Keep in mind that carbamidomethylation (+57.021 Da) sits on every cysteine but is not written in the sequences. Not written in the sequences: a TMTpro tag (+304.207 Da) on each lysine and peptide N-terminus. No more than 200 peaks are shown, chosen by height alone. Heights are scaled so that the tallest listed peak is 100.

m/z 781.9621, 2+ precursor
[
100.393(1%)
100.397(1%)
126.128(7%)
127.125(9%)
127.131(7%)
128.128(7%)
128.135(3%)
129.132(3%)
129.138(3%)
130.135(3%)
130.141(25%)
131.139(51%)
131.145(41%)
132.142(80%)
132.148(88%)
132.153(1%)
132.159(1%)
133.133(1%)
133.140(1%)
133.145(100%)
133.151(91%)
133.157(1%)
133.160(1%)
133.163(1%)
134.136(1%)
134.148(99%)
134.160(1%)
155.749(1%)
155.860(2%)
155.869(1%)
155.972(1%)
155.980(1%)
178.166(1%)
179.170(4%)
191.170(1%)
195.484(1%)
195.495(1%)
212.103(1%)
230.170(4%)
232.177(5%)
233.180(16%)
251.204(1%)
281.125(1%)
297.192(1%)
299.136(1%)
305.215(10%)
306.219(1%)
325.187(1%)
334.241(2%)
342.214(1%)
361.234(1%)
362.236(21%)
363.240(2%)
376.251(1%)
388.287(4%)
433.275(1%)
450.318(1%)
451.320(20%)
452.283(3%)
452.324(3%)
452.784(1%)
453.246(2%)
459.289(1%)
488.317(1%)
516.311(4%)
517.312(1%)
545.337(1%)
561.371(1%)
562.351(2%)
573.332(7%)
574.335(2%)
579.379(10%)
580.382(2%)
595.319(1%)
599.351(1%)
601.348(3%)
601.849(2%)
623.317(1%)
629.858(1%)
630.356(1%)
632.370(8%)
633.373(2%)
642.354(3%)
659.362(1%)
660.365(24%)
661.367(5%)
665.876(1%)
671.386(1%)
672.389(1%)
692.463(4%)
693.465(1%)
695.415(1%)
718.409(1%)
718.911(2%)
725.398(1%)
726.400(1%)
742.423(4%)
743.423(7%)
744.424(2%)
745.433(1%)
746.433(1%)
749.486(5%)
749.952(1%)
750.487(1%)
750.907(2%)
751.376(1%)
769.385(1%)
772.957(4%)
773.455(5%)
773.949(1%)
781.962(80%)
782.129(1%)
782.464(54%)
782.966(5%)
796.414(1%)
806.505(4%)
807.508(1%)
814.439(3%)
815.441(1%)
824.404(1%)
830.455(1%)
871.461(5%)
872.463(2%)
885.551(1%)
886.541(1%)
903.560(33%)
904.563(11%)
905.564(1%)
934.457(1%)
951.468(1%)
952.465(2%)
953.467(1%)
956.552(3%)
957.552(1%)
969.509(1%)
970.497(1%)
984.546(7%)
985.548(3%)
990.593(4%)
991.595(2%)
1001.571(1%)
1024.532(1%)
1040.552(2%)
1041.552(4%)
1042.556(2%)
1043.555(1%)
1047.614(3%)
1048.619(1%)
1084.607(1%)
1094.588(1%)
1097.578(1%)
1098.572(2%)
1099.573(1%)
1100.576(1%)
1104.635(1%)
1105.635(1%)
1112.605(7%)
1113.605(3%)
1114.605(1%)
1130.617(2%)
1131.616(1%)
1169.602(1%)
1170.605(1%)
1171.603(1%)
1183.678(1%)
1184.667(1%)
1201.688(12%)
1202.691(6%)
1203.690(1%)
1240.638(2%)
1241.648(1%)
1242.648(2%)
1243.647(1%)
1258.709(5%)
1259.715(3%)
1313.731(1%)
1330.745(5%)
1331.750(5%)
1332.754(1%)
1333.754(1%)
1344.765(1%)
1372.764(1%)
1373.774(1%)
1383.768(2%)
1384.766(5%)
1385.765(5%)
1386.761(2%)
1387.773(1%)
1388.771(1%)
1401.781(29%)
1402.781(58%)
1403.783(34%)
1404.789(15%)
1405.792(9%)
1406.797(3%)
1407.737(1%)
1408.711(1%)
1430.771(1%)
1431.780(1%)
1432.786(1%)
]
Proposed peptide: GPGGSPGGLQK [99%]
Modified residues: only the fixed ones
Elemental formula: C56[13C]14H117N15[15N]4O20
Theoretical neutral mass: 1561.9073 Da
Matched intensity: 77%
Cleavages seen: 10 of 10
Protein match: Protein phosphatase 1 regulatory subunit 14A (PPP1R14A, Q96A00)
Taxon: Homo sapiens
Order not shown by the fragments: none
Ion assignments: {"451.320": "y1", "579.379": "y2", "692.463": "y3", "749.486": "y4", "806.505": "y5", "903.560": "y6", "452.283": "y6^2+", "990.593": "y7", "1047.614": "y8", "1104.635": "y9", "1201.688": "y10", "601.348": "y10^2+", "362.236": "b1", "459.289": "b2", "516.311": "b3", "573.332": "b4", "660.365": "b5", "814.439": "b7", "871.461": "b8", "984.546": "b9", "1112.605": "b10", "561.371": "y2-H2O", "562.351": "y2-NH3", "886.541": "y6-NH3", "1183.678": "y10-H2O", "1184.667": "y10-NH3", "642.354": "b5-H2O", "1094.588": "b10-H2O", "334.241": "a1", "488.317": "a3", "545.337": "a4", "632.370": "a5", "956.552": "a9", "1084.607": "a10", "772.957": "precursor-H2O^2+", "773.455": "precursor-NH3^2+", "781.962": "precursor^2+", "212.103": "PGG internal", "299.136": "PGGS internal", "325.187": "PGGL internal", "453.246": "PGGLQ internal", "305.215": "cleaved tag", "126.128": "reporter", "127.125": "reporter", "127.131": "reporter", "128.128": "reporter", "128.135": "reporter", "129.132": "reporter", "129.138": "reporter", "130.135": "reporter", "130.141": "reporter", "131.139": "reporter", "131.145": "reporter", "132.142": "reporter", "132.148": "reporter", "132.153": "reporter", "133.140": "reporter", "133.145": "reporter", "133.151": "reporter", "133.157": "reporter", "134.148": "reporter", "134.160": "reporter", "306.219": "cleaved tag isotope", "363.240": "b1 isotope", "452.324": "y1 isotope", "452.784": "y6^2+ isotope", "517.312": "b3 isotope", "574.335": "b4 isotope", "580.382": "y2 isotope", "601.849": "y10^2+ isotope", "633.373": "a5 isotope", "661.367": "b5 isotope", "693.465": "y3 isotope", "750.487": "y4 isotope", "782.464": "precursor^2+ isotope", "782.966": "precursor^2+ 2nd isotope", "807.508": "y5 isotope", "815.441": "b7 isotope", "872.463": "b8 isotope", "904.563": "y6 isotope", "905.564": "y6 2nd isotope", "957.552": "a9 isotope", "985.548": "b9 isotope", "991.595": "y7 isotope", "1048.619": "y8 isotope", "1105.635": "y9 isotope", "1113.605": "b10 isotope", "1114.605": "b10 2nd isotope", "1202.691": "y10 isotope", "1203.690": "y10 2nd isotope"}

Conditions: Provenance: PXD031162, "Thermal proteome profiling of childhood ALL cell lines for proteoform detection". organism=Homo sapiens. Recorded for this sample: material: cells; health: childhood B cell precursor acute lymphoblastic leukemia; extract: soluble protein after heat treatment; fraction: 57. Proteins were subjected to digestion with trypsin. Spectra were recorded on Q Exactive HF using HCD fragmentation.